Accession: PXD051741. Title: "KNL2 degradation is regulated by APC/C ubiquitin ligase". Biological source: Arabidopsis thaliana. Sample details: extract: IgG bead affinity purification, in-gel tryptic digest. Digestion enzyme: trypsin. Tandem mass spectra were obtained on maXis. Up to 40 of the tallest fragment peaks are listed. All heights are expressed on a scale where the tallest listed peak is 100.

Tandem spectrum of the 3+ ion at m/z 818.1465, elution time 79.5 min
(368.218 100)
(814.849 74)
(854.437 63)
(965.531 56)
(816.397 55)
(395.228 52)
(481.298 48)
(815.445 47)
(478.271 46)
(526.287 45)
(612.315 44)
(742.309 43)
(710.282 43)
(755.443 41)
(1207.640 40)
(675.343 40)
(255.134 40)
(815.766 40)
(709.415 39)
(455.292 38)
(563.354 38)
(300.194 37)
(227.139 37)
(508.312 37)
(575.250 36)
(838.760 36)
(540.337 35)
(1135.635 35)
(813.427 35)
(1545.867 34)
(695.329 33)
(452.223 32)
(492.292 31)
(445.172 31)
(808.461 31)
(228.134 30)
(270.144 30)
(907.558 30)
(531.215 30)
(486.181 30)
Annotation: [(395.228, "y3"), (965.531, "y9"), (1135.635, "y11"), (1545.867, "y15"), (255.134, "b2"), (368.218, "b3"), (481.298, "b4"), (709.415, "b6"), (907.558, "b8"), (227.139, "a2"), (228.134, "internal GAV")]
Suggested sequence: (+26)-DLLLLDVVPLSLGIETLGAVFTK
Assignment confidence: possible
Observed mass: 2451.418 Da